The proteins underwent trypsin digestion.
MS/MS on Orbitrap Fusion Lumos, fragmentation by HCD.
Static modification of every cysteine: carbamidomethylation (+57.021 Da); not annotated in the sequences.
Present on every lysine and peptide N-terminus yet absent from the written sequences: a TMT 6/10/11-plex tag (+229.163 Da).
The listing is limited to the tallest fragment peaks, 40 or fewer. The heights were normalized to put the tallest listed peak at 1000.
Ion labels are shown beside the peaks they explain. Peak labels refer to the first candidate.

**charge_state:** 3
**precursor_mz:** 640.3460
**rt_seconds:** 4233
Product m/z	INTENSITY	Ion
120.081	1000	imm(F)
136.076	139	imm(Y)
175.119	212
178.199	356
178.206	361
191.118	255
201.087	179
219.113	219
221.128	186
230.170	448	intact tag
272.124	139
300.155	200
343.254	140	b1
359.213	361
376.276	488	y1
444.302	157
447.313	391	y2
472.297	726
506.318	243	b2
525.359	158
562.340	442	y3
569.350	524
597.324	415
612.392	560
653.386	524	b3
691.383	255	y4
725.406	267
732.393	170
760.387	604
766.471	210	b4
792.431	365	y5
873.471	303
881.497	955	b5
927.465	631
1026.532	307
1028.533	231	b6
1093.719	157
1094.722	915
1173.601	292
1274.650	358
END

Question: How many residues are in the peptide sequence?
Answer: Residue count: 12.

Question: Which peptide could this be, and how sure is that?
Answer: LYFLDM(+15.99)VTEDAK
ID confidence: confident, 99%

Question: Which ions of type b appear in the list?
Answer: b1, b2, b3, b4, b5 and b6.

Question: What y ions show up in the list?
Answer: y1, y2, y3, y4 and y5.

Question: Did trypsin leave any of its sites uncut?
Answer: Zero.